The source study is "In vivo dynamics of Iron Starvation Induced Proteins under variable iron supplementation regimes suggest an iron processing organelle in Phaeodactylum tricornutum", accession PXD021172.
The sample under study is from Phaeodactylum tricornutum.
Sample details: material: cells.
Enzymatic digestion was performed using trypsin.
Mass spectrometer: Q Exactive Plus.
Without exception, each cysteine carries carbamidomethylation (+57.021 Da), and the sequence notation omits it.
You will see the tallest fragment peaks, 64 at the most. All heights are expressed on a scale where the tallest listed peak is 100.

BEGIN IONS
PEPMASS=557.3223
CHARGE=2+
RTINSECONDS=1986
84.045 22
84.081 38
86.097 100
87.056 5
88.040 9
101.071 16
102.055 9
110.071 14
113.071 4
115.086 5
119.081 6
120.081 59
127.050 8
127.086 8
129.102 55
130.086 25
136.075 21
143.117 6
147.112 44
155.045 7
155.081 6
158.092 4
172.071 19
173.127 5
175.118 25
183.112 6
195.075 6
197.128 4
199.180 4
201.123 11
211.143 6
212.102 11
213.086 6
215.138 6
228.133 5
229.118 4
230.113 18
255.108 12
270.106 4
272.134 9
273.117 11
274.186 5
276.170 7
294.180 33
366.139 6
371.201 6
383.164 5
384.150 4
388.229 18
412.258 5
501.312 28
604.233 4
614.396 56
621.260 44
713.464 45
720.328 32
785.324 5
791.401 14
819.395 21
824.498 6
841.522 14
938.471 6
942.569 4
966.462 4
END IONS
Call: GNTQVLINVR, 99%
Elemental formula: C47H84N16O15
Matched intensity: 41%
Cleavages seen: 8 of 9
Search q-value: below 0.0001
Source protein: Small nuclear ribonucleoprotein Sm D2 (PHATR_33304, B5Y4X5)
Position in protein: 32-41
Taxon: Phaeodactylum tricornutum
Residues whose order the peaks leave open: G1-N2
Identified fragments: 86.097 = imm L/I; 614.396 = y5; 713.464 = y6; 501.312 = y4; 175.118 = y1; 84.045 = imm Q-NH3; 172.071 = b2; 388.229 = y3; 101.071 = imm Q; 841.522 = y7; 255.108 = b3-H2O; 273.117 = b3; 155.045 = b2-NH3; 371.201 = y3-NH3; 824.498 = y7-NH3; 383.164 = b4-H2O; 274.186 = y2; 87.056 = imm N; 384.150 = b4-NH3; 942.569 = y8; 158.092 = y1-NH3